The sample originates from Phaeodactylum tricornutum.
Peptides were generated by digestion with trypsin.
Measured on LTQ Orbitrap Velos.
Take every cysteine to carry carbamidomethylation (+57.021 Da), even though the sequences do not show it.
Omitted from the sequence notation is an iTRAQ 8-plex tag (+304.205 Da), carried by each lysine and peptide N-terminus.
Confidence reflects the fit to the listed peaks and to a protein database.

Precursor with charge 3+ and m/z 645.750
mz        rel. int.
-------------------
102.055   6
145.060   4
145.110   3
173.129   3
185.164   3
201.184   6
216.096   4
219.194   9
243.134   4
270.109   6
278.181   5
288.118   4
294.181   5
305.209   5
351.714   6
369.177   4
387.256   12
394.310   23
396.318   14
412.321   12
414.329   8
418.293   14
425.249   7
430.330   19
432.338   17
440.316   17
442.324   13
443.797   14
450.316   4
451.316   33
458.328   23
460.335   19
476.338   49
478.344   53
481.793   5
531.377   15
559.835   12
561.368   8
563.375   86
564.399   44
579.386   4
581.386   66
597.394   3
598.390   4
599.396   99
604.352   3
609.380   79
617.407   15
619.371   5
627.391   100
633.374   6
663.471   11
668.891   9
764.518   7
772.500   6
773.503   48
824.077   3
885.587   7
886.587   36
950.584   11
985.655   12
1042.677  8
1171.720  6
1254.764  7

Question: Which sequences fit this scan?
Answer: LLLELVGETVIK - near certain

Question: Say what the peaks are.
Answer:
451.316,y1+
564.399,y2+
663.471,y3+
764.518,y4+
950.584,y6+
418.293,b1+
531.377,b2+
773.503,b4+
886.587,b5+
985.655,b6+
1042.677,b7+
1171.720,b8+
1254.764,b9-H2O+
270.109,internal GET-H2O
288.118,internal GET
102.055,imm(E)
305.209,cleaved tag